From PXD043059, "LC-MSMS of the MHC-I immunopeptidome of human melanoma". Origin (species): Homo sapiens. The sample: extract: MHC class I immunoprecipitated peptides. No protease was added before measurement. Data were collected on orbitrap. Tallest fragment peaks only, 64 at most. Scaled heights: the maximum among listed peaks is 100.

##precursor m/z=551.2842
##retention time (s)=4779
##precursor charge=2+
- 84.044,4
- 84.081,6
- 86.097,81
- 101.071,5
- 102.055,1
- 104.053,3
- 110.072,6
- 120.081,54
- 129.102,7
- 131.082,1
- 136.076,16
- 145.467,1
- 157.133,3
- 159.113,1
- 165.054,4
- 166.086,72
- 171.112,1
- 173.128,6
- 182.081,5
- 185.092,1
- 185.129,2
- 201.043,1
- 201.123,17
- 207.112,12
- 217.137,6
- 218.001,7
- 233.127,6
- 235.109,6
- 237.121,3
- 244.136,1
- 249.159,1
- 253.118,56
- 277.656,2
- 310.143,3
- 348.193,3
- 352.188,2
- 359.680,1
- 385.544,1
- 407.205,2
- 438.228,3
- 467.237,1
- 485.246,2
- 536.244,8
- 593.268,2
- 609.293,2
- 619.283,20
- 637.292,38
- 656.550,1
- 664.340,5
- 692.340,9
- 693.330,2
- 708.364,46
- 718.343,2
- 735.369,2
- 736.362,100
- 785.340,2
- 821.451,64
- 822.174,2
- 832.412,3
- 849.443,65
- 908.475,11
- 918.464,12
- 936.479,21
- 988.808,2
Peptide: RSYETVLSF
Assignment confidence: 99%
PTMs: none
Molecular formula: C50H76N12O16
Calculated mass: 1100.5502 Da
Bond coverage: 7 of 8
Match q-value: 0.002
From protein: Receptor expression-enhancing protein 4 (REEP4, Q9H6H4)
Taxon: Homo sapiens
Measured neutral mass: 1100.554 Da
Explained peaks:
* 736.362 = b6+
* 86.097 = L/I immonium
* 166.086 = y1+
* 849.443 = b7+
* 821.451 = a7+
* 253.118 = y2+
* 120.081 = F immonium
* 708.364 = a6+
* 637.292 = b5+
* 936.479 = b8+
* 619.283 = b5-H2O+
* 201.123 = int TV
* 136.076 = Y immonium
* 918.464 = b8-H2O+
* 536.244 = b4+
* 173.128 = int TV-CO
* 235.109 = y2-H2O+
* 84.044 = E-H2O immonium
* 348.193 = y3-H2O+
* 310.143 = b5-H2O++
* 832.412 = b7-NH3+
* 718.343 = b6-H2O+
* 407.205 = b3+
* 359.680 = b6-H2O++
* 102.055 = E immonium
* 244.136 = b2+